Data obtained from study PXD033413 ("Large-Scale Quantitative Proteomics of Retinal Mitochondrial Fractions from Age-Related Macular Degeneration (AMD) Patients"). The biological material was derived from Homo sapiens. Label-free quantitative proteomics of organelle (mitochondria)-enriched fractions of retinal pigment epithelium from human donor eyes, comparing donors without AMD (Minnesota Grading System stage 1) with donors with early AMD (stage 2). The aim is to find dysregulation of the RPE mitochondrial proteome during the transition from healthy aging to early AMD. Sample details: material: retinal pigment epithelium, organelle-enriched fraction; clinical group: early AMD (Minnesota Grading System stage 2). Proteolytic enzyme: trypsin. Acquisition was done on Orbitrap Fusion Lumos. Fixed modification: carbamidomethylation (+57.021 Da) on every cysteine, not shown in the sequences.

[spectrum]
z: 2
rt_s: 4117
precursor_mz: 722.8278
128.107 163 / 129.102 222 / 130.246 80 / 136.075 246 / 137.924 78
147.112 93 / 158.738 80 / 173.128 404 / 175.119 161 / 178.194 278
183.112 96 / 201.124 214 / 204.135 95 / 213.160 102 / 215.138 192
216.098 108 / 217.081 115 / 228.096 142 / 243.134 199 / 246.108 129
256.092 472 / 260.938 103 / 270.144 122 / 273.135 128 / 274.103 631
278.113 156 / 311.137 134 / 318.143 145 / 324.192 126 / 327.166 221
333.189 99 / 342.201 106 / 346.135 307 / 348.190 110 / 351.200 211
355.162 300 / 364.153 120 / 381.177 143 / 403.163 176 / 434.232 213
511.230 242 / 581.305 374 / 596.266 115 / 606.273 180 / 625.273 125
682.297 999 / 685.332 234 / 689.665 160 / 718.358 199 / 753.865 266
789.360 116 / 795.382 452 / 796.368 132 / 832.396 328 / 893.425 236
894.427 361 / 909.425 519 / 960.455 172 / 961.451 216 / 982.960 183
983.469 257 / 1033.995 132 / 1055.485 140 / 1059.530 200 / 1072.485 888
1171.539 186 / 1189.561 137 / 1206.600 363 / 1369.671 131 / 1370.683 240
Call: DGTVYNIGNCFGK
Est. probability: 0.99
Other candidates: none close
PTMs: only the fixed ones
Formula: C62H93N17O21S
Calculated mass: 1443.6453 Da
Explained intensity: 38%
Termini: one end was not made by the enzyme
Order not fixed by the main ion series: D1-T3
Peak identities: 147.112 is y1; 204.135 is y2; 351.200 is y3; 511.230 is y4; 625.273 is y5; 682.297 is y6; 795.382 is y7; 909.425 is y8; 1072.485 is y9; 1171.539 is y10; 274.103 is b3; 129.102 is y1-H2O; 333.189 is y3-H2O; 256.092 is b3-H2O; 355.162 is b4-H2O; 246.108 is a3; 136.075 is immonium Y